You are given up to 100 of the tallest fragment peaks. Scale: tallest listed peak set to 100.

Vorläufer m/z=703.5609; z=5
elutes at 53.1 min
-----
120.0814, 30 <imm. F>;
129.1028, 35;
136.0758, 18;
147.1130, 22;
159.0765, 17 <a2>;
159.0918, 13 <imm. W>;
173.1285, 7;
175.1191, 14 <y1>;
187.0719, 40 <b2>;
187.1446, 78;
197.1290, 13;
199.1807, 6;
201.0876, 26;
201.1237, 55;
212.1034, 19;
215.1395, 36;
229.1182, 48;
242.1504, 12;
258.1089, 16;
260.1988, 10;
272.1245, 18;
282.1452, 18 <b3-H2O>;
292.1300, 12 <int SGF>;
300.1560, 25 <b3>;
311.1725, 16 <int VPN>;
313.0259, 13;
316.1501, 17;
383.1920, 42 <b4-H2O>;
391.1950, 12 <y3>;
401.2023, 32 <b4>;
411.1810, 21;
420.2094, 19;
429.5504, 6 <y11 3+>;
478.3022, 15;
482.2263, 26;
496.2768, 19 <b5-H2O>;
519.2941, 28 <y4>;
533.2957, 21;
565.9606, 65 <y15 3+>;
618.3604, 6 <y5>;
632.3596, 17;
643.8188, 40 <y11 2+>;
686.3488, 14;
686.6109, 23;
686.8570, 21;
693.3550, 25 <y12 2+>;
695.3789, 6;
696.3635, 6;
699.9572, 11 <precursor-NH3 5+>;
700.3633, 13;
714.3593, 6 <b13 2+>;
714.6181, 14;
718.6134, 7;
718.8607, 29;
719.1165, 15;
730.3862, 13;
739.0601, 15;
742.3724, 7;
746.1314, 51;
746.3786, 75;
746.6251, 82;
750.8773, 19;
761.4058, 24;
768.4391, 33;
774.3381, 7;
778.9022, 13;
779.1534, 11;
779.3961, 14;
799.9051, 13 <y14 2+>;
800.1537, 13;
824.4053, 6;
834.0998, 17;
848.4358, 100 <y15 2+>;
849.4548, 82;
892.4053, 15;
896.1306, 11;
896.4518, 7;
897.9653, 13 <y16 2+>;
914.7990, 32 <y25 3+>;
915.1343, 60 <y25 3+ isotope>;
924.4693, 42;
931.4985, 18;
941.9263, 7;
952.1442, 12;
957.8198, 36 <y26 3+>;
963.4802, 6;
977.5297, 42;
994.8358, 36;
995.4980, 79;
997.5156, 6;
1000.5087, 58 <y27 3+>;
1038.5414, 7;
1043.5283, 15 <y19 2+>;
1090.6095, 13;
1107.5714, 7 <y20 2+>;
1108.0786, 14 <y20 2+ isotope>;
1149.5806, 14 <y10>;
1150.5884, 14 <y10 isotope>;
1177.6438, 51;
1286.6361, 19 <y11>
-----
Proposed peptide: GEITIQEGWEGVKSGFVPNVVHSSEEVVKSER selected as M+1 (0.90)
Modified residues: none | Elemental formula: C154H242N42O52 | Protein: Ras-related protein Rab-39B (RAB39B, Q96DA2) | Residues: 178-209 | Taxon: Homo sapiens | Precursor neutral mass: 3512.768 Da (M+1 peak)

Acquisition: Species: Homo sapiens. Protease used: trypsin. Fragmentation technique: HCD.